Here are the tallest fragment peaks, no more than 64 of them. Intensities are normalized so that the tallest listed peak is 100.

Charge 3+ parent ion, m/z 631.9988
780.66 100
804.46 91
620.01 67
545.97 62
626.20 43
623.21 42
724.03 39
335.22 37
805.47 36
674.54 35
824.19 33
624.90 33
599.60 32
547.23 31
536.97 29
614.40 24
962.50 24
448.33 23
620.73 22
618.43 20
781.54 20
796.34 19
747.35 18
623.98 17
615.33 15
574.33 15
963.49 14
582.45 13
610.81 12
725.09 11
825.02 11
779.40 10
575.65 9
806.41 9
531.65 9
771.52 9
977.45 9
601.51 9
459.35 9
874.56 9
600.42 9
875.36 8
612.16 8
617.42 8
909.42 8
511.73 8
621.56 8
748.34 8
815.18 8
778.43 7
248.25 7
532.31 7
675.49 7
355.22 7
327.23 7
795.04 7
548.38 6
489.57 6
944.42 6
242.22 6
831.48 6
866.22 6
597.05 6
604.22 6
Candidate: KVGEGFEETLGEAVISTK
Confidence: uncertain, 50%
Competing matches: KVGEGFEETLGEAVLSTK, uncertain, 50%
The I/L forms fit the peaks equally well.
Annotation for the first candidate:
ion	m/z
b15++	780.66
y8+	804.46
b10++	545.97
prec-H2O+++	626.20
b14++	724.03
y3+	335.22
b13++	674.54
b16++	824.19
y5+	547.23
b10-H2O++	536.97
y4+	448.33
y6+	618.43
b7+ or y7+	747.35
b11++ or y11++	574.33
b15-H2O++	771.52
b9+	977.45
y9++	459.35
b17++ or y17-H2O++	874.56
y2+	248.25
y5+ 13C	548.38

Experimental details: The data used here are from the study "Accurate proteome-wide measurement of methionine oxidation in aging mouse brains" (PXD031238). The sample is from Mus musculus. The study presents a stable-isotope (16O/18O hydrogen peroxide) blocking method, MobB, to quantify low in vivo methionine oxidation proteome-wide. It was applied to brain cortices of young (6 months) and old (20 months) male mice, three animals per age, with isotope titration points and technical replicates. Experimental condition: strain: C57BL/6; material: brain cortex. The protease used was trypsin. Spectra were acquired by CID fragmentation; the instrument was Orbitrap Fusion Lumos. Expect fragment mass errors of up to 0.5 m/z.